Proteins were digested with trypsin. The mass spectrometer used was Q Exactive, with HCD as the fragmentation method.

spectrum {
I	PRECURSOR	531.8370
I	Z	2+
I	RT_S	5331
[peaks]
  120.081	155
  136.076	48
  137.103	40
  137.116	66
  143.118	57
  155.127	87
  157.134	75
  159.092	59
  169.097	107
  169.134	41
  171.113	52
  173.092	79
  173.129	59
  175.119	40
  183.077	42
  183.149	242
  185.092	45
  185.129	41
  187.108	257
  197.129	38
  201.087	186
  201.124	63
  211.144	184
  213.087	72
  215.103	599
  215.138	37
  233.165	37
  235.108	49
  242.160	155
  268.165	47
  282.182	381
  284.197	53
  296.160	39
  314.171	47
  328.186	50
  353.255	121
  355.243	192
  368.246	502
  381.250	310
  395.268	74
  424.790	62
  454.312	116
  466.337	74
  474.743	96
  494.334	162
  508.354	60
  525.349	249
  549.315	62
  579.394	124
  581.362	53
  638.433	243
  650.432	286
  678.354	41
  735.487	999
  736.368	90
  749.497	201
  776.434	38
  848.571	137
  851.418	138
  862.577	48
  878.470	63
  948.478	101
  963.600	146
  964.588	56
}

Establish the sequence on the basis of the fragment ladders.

Precursor at m/z 531.8370 and 2+, hence neutral mass 1061.659 Da.

y ladder, starting at 19.018 for water plus a proton, read from the C-terminus:
y1 155.127: +136.109 = K(+8.01)
y2 242.160: +87.033 = S
y3 355.243: +113.083 = L/I
y4 454.312: +99.069 = V
y5 525.349: +71.037 = A
y6 638.433: +113.084 = L/I
y7 735.487: +97.054 = P
y8 848.571: +113.084 = L/I
y9 963.600: +115.029 = D
From the last y ion to the intact peptide (MH+): 99.07 = V

b ions, from the N-terminus, starting at a proton (1.007):
b2 215.103: +214.096 = maybe D + V; order not shown
b3 328.186: +113.083 = L/I

Matched to VDLPLAVLSK[Label:13C(6)15N(2)], 1061.658 Da calc. These steps cannot tell L from I.

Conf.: 0.99
Matched peaks: 735.487 is y7+; 215.103 is b2+; 368.246 is y7++; 282.182 is int PLA; 381.250 is int PLAV; 187.108 is a2+; 525.349 is y5+; 638.433 is y6+; 183.149 is int LP-CO; 355.243 is y3+; 211.144 is int LP; 494.334 is int PLAVL; 242.160 is y2+; 963.600 is y9+; 848.571 is y8+; 454.312 is y4+; 155.127 is y1+; 157.134 is int LA-CO; 395.268 is int LPLA; 137.116 is y1-H2O+; 201.124 is int LS; 424.790 is y8++; 173.129 is int LS-CO; 143.118 is int AV-CO; 284.197 is int LAV; 171.113 is int AV; 328.186 is b3+; 185.129 is int LA